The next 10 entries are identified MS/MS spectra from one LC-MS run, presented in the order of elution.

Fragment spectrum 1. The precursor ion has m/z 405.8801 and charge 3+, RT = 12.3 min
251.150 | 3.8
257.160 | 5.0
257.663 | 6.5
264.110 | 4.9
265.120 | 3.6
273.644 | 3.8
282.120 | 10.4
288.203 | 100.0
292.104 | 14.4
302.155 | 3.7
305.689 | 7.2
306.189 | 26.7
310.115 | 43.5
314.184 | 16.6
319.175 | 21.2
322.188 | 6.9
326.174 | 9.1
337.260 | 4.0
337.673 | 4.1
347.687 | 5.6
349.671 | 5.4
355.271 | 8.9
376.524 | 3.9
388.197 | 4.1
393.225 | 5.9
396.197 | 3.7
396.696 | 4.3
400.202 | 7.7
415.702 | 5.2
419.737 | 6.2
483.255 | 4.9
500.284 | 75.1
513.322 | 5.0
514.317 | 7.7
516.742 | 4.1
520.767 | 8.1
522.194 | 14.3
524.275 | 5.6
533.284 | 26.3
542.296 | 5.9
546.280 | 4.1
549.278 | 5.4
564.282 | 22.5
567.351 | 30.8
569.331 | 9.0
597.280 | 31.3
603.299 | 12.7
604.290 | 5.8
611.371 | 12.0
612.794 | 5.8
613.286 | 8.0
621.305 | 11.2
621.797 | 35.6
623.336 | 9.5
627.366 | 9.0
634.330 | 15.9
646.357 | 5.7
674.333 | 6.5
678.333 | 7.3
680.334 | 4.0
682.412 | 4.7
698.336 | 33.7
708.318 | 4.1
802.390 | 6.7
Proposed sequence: KGDLGAAGSHFR
Chance of being right: 90%
Explained intensity: 7% | Observed mass: 1214.618 Da | Order not fixed by the main ion series: K1-A6, S9-H10, F11-R12
Assigned peaks:
273.644,y4 2+
302.155,y5 2+
322.188,y2
337.673,y6 2+
400.202,prec-NH3 3+
542.296,b6
546.280,y4
603.299,y5
674.333,y6

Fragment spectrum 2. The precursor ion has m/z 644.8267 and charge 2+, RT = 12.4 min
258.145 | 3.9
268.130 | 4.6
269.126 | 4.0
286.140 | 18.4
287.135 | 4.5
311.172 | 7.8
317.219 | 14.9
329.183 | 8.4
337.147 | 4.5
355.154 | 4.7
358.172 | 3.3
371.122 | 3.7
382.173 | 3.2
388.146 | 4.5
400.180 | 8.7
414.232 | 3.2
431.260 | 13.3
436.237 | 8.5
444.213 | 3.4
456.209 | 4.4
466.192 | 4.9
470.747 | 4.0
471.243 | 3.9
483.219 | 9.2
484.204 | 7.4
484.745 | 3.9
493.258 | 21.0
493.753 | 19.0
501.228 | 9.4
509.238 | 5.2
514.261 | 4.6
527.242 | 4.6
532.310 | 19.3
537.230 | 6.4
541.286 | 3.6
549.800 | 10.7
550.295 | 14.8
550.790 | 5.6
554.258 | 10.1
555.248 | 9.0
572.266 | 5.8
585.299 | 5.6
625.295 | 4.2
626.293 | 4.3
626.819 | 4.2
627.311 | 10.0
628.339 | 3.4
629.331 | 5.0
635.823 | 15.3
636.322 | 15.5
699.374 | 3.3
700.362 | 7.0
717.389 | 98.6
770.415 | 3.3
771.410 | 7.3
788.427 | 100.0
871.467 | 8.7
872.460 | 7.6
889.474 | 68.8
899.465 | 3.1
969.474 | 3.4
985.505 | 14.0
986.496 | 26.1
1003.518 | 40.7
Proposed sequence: GDLNTAANTNLGK
Chance of being right: 99%
Explained intensity: 84% | From protein: Flagellar motor protein MotA (BHS09_07150, A0AAE6FXM7) | Organism: Myxococcus xanthus | Observed mass: 1287.639 Da | Order not fixed by the main ion series: G1-L3, A7-N8, L11-K13
Assigned peaks:
258.145,a3
268.130,b3-H2O
269.126,internal NTA-H2O
286.140,b3
287.135,internal NTA
311.172,internal LNT-H2O
317.219,y3
329.183,internal LNT
358.172,internal NTAA
382.173,b4-H2O
400.180,b4
414.232,y4-NH3
431.260,y4
436.237,y9-H2O 2+
483.219,b5-H2O
484.204,b5-NH3
493.258,y10-H2O 2+
493.753,y10-NH3 2+
501.228,b5
532.310,y5
549.800,y11-H2O 2+
550.295,y11-NH3 2+
554.258,b6-H2O
572.266,b6
625.295,b7-H2O
628.339,y6-H2O
629.331,y6-NH3
635.823,prec-H2O 2+
636.322,prec-NH3 2+
699.374,y7-H2O
700.362,y7-NH3
717.389,y7
770.415,y8-H2O
788.427,y8
871.467,y9-H2O
889.474,y9
985.505,y10-H2O
986.496,y10-NH3
1003.518,y10

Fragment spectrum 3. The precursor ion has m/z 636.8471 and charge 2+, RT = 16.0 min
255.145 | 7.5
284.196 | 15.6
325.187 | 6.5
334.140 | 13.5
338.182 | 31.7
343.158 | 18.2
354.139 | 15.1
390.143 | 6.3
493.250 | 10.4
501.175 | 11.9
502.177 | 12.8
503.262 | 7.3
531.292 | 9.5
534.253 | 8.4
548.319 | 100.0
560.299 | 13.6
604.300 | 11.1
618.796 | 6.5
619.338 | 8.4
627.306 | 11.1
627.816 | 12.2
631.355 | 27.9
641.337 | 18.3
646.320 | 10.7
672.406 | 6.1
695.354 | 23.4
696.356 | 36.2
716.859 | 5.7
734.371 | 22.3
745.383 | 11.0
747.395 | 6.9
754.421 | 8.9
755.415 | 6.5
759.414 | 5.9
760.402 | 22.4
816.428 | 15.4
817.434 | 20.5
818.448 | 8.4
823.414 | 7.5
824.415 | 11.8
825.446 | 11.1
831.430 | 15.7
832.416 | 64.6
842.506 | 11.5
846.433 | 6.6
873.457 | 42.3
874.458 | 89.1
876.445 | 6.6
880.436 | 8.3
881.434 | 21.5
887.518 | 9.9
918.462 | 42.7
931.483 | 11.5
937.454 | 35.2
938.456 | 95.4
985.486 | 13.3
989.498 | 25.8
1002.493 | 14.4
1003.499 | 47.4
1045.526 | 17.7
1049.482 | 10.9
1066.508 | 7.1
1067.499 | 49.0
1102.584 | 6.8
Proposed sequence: VALASAEAGNITR
Chance of being right: 90%
Explained intensity: 11% | Observed mass: 1271.680 Da | Order not fixed by the main ion series: V1-A2, A6-E7, A8-R13
Assigned peaks:
284.196,b3
631.355,y6
831.430,y8
918.462,y9
989.498,y10
1102.584,y11
Probably co-isolated: GFEGGQM(ox)PLYR [z=2] - b3 334.140, y2 338.182, y4 548.319, y5 695.354, y6 823.414, y7 880.436, y8 937.454

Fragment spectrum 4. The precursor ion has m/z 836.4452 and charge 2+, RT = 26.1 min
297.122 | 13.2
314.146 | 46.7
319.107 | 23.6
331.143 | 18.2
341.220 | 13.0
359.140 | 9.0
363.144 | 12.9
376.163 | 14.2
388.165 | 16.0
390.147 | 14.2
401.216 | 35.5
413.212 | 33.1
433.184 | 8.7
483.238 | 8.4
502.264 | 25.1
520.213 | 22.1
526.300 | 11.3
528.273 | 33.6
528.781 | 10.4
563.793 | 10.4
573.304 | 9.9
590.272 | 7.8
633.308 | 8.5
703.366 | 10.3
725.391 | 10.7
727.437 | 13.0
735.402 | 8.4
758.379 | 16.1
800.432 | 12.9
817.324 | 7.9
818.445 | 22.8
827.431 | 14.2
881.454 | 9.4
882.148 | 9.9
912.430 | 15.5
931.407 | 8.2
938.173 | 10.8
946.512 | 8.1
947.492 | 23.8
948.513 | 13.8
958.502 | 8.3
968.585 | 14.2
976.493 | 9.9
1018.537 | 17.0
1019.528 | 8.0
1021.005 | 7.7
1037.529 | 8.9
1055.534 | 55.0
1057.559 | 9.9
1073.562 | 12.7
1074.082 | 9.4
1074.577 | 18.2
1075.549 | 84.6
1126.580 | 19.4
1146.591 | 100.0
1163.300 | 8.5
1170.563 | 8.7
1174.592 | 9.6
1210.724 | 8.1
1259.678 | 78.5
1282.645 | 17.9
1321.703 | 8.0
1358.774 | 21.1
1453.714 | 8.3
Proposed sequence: GQQVIAGAFNLATPER
Chance of being right: 99%
Explained intensity: 47% | Observed mass: 1670.876 Da | Order not fixed by the main ion series: G1-Q3, N10-L11, P14-R16
Assigned peaks:
297.122,b3-NH3
314.146,b3
341.220,internal QVI
401.216,y3
413.212,b4
502.264,y4
526.300,b5
573.304,y5
725.391,b8
735.402,y14-NH3 2+
800.432,y7
827.431,prec-H2O 2+
947.492,y8
1018.537,y9
1057.559,y10-H2O
1075.549,y10
1146.591,y11
1259.678,y12

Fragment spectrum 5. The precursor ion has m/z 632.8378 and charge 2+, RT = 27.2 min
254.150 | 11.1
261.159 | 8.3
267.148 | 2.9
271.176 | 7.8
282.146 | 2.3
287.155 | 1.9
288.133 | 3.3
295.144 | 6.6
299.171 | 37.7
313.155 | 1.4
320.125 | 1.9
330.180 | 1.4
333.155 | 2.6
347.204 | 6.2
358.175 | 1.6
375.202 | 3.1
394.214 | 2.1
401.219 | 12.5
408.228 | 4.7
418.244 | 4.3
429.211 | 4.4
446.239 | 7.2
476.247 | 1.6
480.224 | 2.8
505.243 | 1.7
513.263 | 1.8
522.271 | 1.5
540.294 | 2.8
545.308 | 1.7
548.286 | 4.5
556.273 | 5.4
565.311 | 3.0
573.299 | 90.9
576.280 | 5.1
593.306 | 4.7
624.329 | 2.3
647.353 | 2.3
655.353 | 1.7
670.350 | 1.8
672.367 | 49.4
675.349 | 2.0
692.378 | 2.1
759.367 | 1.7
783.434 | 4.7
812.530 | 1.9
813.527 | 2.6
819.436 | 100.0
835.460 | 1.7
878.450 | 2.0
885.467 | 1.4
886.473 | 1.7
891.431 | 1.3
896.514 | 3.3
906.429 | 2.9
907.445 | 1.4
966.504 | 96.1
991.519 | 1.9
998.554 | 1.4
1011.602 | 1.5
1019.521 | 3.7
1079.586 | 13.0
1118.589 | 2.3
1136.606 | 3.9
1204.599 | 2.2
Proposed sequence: ANIFFVPETAR
Chance of being right: 99%
Explained intensity: 86% | Observed mass: 1263.661 Da | Order not fixed by the main ion series: A1-N2, A10-R11
Assigned peaks:
261.159,internal IF
267.148,internal FF-CO
271.176,a3
282.146,b3-NH3
287.155,y5 2+
295.144,internal FF
299.171,b3
330.180,y3-NH3
347.204,y3
375.202,internal NIF
394.214,internal FFV
401.219,y7-H2O 2+
408.228,internal IFF
418.244,a4
429.211,b4-NH3
446.239,b4
476.247,y4
522.271,internal NIFF
540.294,y9 2+
556.273,y5-NH3
565.311,a5
573.299,y5
576.280,b5-NH3
593.306,b5
624.329,prec-NH3 2+
672.367,y6
675.349,b6-NH3
692.378,b6
819.436,y7
966.504,y8
991.519,a9
1019.521,b9
1079.586,y9

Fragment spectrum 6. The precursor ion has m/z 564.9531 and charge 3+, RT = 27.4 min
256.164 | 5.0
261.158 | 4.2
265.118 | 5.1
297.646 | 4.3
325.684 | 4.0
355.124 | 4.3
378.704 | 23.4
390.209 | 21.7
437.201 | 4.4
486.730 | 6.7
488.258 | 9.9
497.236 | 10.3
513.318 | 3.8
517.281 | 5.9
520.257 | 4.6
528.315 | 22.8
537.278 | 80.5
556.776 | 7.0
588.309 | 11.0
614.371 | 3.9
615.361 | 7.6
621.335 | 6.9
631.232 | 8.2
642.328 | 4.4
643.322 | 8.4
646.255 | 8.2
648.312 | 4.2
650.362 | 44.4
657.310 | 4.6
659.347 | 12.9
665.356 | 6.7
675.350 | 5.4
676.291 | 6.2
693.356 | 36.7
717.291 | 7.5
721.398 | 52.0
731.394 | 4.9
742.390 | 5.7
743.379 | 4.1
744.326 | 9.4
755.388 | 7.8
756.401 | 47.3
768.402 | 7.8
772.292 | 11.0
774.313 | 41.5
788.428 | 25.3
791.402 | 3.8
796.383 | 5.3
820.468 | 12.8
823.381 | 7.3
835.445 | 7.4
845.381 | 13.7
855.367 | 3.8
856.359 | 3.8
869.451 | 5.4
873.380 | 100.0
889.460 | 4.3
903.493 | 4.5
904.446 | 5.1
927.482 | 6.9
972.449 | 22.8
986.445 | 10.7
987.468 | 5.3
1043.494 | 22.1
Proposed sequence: (pyro)-QNPHGEAGVVAIFSQR
Chance of being right: 99%
Explained intensity: 53% | Observed mass: 1691.837 Da | Order not fixed by the main ion series: N2-E6, S14-R16
Assigned peaks:
256.164,internal GVV
261.158,internal IF
325.684,y5 2+
390.209,y3
437.201,b9 2+
486.730,b10 2+
520.257,y4-NH3
537.278,y4
643.322,b13-H2O 2+
646.255,b6
650.362,y5
717.291,b7
721.398,y6
774.313,b8
791.402,y15 2+
820.468,y7
855.367,b9-H2O
856.359,b9-NH3
873.380,b9
972.449,b10
1043.494,b11

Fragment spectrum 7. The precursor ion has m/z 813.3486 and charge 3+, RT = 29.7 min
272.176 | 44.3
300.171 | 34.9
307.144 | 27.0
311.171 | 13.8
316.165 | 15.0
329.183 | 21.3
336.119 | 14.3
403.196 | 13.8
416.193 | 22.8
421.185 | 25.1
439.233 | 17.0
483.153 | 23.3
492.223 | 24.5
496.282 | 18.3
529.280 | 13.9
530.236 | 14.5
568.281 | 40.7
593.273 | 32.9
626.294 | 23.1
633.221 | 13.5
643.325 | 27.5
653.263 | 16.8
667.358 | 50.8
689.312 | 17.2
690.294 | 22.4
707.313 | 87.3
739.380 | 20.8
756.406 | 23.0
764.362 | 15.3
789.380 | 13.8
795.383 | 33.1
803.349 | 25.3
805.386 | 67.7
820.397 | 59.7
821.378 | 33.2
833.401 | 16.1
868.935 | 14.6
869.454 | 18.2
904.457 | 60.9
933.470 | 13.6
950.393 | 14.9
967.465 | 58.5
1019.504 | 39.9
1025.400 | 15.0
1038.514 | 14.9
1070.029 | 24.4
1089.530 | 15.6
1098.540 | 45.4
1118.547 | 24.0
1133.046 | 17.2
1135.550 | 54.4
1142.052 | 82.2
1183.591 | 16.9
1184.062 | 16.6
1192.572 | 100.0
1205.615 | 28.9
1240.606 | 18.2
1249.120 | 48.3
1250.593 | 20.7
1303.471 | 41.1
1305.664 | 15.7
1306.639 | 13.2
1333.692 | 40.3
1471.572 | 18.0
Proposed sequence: TGDDDFGLM(ox)GYDPAFLNTANC(cam)K
Chance of being right: 99%
Explained intensity: 36% | From protein: Citrate synthase (HNV28_02075, A0A7Y4IEF4) | Organism: Myxococcus xanthus | Observed mass: 2437.024 Da | Order not fixed by the main ion series: T1-G10, C21-K22
Assigned peaks:
307.144,y2
311.171,internal LNT-H2O
316.165,internal PAF
329.183,internal LNT
336.119,internal GYD
421.185,y3
483.153,internal M(ox)GYD
492.223,y4
568.281,y10 2+
593.273,y5
633.221,b6-H2O
689.312,y6-H2O
690.294,y6-NH3
707.313,y6
820.397,y7
967.465,y8
1025.400,b10
1038.514,y9
1118.547,y10-NH3
1135.550,y10
1250.593,y11
1303.471,b12
1471.572,b14

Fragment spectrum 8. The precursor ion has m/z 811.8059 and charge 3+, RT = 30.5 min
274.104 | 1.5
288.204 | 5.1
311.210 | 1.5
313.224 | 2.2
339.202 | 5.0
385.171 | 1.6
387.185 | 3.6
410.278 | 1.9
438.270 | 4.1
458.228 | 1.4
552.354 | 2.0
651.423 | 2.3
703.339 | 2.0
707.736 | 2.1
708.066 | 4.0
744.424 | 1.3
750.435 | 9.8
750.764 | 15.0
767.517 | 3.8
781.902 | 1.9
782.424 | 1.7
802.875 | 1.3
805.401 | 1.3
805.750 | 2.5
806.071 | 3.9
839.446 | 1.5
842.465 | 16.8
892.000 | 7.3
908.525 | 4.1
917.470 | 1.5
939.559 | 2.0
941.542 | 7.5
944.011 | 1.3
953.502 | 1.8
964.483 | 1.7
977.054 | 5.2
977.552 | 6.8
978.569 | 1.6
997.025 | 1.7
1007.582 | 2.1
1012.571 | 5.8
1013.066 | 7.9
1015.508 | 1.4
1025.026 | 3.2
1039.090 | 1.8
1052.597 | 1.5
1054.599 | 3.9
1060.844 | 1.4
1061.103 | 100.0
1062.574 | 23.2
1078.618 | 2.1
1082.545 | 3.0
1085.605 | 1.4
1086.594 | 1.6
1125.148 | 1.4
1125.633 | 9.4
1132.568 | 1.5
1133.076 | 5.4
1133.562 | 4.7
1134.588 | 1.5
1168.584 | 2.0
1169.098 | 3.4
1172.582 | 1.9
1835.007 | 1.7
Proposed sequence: ALKPAAVVPFTPRPPLYPTELR
Chance of being right: 90%
Explained intensity: 65% | Observed mass: 2432.396 Da | Order not fixed by the main ion series: A1-L2, P9-R13, P14-E20, L21-R22
Assigned peaks:
288.204,y2
313.224,b3
339.202,internal PAAV
410.278,b4
438.270,internal PAAVV
552.354,b6
651.423,b7
707.736,y19 3+
708.066,y19 3+ M+1
750.435,y20 3+
750.764,y20 3+ M+1
842.465,y14 2+
892.000,y15 2+
941.542,y16 2+
977.054,y17 2+
977.552,y17 2+ M+1
1012.571,y18 2+
1013.066,y18 2+ M+1
1052.597,y19-NH3 2+
1061.103,y19 2+
1078.618,b11-NH3
1085.605,y9
1125.148,y20 2+

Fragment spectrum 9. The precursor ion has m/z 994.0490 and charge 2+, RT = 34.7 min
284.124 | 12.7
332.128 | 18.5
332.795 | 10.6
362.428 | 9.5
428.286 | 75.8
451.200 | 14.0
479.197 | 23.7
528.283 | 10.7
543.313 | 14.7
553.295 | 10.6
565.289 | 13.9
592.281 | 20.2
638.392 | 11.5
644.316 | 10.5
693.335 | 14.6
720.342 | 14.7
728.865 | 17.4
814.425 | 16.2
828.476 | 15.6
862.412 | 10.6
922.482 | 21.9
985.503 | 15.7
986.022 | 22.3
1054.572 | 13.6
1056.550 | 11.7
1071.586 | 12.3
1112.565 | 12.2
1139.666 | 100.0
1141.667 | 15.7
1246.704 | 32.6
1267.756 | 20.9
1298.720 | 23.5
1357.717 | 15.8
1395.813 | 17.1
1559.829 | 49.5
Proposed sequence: AMEFLQKPLSSLVDPIAK
Chance of being right: 90%
Explained intensity: 53% | Observed mass: 1986.083 Da | Order not fixed by the main ion series: A1-E3, P8-V13, P15-K18
Assigned peaks:
332.128,b3
428.286,y4
451.200,a4
479.197,b4
543.313,y5
592.281,b5
720.342,b6
828.476,y15 2+
1139.666,y11
1267.756,y12
1395.813,y13
1559.829,b14

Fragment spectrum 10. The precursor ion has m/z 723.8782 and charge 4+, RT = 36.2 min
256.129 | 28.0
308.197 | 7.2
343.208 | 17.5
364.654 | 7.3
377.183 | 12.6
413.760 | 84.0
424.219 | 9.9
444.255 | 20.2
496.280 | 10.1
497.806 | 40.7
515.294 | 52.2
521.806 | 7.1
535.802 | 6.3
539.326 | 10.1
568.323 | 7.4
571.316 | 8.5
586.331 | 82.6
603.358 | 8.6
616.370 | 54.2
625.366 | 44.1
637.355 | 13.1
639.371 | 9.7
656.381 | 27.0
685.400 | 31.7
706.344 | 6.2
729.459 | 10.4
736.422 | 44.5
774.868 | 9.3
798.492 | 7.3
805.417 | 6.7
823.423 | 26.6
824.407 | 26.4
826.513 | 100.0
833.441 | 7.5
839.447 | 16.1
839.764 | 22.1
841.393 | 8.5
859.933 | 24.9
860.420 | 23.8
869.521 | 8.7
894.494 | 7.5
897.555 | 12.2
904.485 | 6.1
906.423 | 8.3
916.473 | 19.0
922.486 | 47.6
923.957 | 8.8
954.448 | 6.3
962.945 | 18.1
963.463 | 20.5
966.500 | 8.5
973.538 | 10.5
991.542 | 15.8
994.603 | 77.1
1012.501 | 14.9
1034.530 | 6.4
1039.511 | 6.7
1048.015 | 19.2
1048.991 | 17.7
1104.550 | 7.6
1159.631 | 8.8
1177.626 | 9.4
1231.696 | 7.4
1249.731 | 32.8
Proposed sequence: TFQPGPTQGPDGERVEDLVALVAATPAR
Chance of being right: 90%
Explained intensity: 27% | From protein: Carboxylate--amine ligase (HNV28_26600, A0A7Y4IM89) | Organism: Myxococcus xanthus | Observed mass: 2891.484 Da | Order not fixed by the main ion series: T1-Q3, P4-D17, P26-R28
Assigned peaks:
256.129,internal GPT
343.208,y3
377.183,b3
444.255,y4
515.294,y5
568.323,y6-H2O
586.331,y6
685.400,y7
798.492,y8
839.447,y25 3+
869.521,y9
906.423,b17 2+
954.448,b18-NH3 2+
962.945,b18 2+
1012.501,b19 2+
1039.511,b20-NH3 2+
1048.015,b20 2+
1104.550,b21 2+

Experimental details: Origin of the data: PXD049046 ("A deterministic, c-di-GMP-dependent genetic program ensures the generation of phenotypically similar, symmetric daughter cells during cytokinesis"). Organism: Myxococcus xanthus. The study asks how the diguanylate cyclase DmxA is recruited to the cell division site in Myxococcus xanthus and how its cytokinesis-timed c-di-GMP burst yields phenotypically similar daughter cells. Proximity labelling with miniTurbo-tagged baits (DmxA, FtsK) versus an sfGFP-miniTurbo control was used in cephalexin-treated cells to find divisome partners. Sample conditions: material: cells; treatment: biotin 100 µM and cephalexin 35 µg/ml; time: 4 h; medium: 1% CTT liquid medium; extract: streptavidin enrichment of biotinylated proteins, on-bead tryptic digest. Digestion enzyme: trypsin. The instrument in this experiment was Orbitrap Exploris 480; ions were fragmented by HCD.